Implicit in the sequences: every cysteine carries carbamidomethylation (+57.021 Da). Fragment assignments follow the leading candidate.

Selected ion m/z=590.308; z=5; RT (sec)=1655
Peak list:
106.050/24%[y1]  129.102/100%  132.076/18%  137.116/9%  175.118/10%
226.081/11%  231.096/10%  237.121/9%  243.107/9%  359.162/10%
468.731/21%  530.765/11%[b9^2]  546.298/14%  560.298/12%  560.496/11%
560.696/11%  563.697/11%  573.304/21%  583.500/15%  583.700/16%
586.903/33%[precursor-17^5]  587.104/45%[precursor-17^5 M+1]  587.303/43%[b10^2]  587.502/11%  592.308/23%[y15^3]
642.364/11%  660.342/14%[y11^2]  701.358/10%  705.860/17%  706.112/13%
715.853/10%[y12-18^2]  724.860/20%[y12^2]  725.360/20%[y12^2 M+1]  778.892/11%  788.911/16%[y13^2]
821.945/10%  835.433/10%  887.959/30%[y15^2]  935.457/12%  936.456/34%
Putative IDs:
1) KTETQEKNTLPTKETIEQEKRSEIS - 0.90
Elemental formula: C123H211N35O48; Theoretical neutral mass: 2946.5146 Da; Explained intensity: 39%; Taxon: Homo sapiens; Residues the ladder does not order: K1-T9, P11-T12, T15-I24

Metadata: The sample material stems from Homo sapiens. Sample conditions: material: cell lysate; method: SILAC, Q Exactive; silac pair: MCF-10A vs MCF-7. Fragmentation mode: HCD.